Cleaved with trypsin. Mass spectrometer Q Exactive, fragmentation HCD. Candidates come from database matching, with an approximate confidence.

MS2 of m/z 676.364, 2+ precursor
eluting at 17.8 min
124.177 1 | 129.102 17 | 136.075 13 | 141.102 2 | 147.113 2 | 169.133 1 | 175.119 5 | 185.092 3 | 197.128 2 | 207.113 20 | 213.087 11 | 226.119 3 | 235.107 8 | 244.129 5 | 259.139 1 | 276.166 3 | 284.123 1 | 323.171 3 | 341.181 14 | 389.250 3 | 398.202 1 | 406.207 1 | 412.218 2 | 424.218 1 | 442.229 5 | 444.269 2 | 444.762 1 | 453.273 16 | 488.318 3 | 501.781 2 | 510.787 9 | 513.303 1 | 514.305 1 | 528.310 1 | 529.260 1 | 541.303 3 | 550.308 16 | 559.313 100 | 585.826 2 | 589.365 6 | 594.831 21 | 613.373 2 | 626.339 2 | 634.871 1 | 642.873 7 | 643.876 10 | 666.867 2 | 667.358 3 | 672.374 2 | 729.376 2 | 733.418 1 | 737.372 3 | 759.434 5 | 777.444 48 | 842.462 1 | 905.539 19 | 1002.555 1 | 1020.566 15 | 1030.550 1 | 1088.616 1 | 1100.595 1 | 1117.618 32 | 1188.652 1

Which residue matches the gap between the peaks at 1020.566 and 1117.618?
The residue matching the gap of 97.052 is proline (P), residue mass 97.053.

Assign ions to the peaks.
175.12 y1+, 276.17 y2+, 389.25 y3+, 488.32 y4+, 589.37 y5+, 777.44 y7+, 905.54 y8+, 453.27 y8++, 1020.57 y9+, 510.79 y9++, 1117.62 y10+, 559.31 y10++, 1188.65 y11+, 594.83 y11++, 235.11 b2+, 259.14 y2-NH3+, 759.43 y7-H2O+, 444.27 y8-H2O++, 444.76 y8-NH3++, 1002.56 y9-H2O+, 501.78 y9-H2O++, 1100.60 y10-NH3+, 550.31 y10-H2O++, 585.83 y11-H2O++, 207.11 a2+, 667.36 prec-H2O++, 185.09 PD-CO internal, 213.09 PD internal, 244.13 DK internal, 284.12 APD internal, 341.18 PDK internal, 412.22 APDK internal, 442.23 PDKT internal, 529.26 PDKTS internal, 136.08 imm Y

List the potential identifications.
1. YAPDKTSTVLTR: firm, 99%

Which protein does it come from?
PDZ and LIM domain protein 7 (PDLIM7, Q9NR12), residues 234 to 245.

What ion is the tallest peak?
What appears at m/z 559.313 is y10++, namely the last 10 residues (PDKTSTVLTR), charge 2+.

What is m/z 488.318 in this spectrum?
m/z 488.318 represents y4+, namely the last 4 residues (VLTR), charge 1+.

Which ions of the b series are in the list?
b2.